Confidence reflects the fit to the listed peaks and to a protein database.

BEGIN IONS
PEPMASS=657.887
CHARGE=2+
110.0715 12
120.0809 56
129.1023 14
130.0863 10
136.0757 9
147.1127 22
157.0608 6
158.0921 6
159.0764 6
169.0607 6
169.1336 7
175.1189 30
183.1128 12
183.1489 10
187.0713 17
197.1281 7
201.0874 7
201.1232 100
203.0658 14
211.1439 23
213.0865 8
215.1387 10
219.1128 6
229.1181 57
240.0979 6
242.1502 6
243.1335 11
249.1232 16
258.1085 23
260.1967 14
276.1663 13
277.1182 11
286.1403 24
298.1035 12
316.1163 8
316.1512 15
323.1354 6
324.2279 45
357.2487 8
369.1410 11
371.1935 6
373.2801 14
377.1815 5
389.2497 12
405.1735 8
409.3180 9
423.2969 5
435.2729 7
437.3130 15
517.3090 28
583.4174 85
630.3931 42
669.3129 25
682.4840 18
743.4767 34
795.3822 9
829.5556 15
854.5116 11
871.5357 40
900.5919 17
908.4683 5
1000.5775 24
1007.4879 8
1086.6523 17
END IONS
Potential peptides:
1) VEGEAFVPLLIK (prob. 0.99)
Molecular formula: C63H103N13O17
Matched intensity: 51%
Cleavages seen: 9 of 11
Residues the ladder does not order: V1-E2, P8-L9
Assigned peaks: imm(F) (120.0809), y1-H2O (129.1023), y1-NH3 (130.0863), y1 (147.1127), a2 (201.1232), b2 (229.1181), int(GEA-H2O) (240.0979), int(GEA) (258.1085), y2 (260.1967), b3 (286.1403), int(EGE-H2O) (298.1035), int(EGE) (316.1163), int(PLL) (324.2279), y3 (373.2801), int(GEAF) (405.1735), int(VPLL) (423.2969), int(PLLI) (437.3130), y5 (583.4174), y6 (682.4840), y7 (829.5556), y8 (900.5919), y10 (1086.6523)

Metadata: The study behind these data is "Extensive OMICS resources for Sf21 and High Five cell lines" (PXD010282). Organisms in this study: Spodoptera frugiperda and Trichoplusia ni. Digested with trypsin. Note that fragments of known charge are reported as if singly charged.